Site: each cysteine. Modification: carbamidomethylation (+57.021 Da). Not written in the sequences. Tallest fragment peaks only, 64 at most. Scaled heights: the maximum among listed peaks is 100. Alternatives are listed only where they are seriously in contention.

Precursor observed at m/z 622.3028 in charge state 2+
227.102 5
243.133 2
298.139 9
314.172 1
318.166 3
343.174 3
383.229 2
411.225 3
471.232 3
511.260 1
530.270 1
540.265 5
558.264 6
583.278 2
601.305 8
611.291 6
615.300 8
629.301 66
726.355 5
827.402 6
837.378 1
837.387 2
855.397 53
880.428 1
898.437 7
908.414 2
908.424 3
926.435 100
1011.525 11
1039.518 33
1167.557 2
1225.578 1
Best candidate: RADGASAPEAIEG
Probability: 99%
Molecular formula: C50H82N16O21 | Monoisotopic mass: 1242.5840 Da | Intensity explained: 97% | Protein match: Small ribosomal subunit protein uS5 (rpsE, B8H4F1) | Measured neutral mass: 1242.591 Da | Residues the ladder does not order: R1-D3, G4-A5, E12-G13
What each peak is:
227.102 5 int PE
243.133 2 int IE
298.139 9 int APE
314.172 1 int EAI
318.166 3 y3
343.174 3 b3
383.229 2 unknown
411.225 3 int PEAI
471.232 3 b5
511.260 1 b11-18^2
530.270 1 a6
540.265 5 int PEAIE
558.264 6 b6
583.278 2 unknown
601.305 8 a7
611.291 6 b7-18
615.300 8 y6
629.301 66 b7
726.355 5 b8
827.402 6 a9
837.378 1 unknown
837.387 2 b9-18
855.397 53 b9
880.428 1 unknown
898.437 7 a10
908.414 2 unknown
908.424 3 b10-18
926.435 100 b10
1011.525 11 a11
1039.518 33 b11
1167.557 2 unknown
1225.578 1 unknown

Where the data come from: The material is from Caulobacter vibrioides NA1000. The protein sample was treated with trypsin for digestion. Recorded on timsTOF Pro.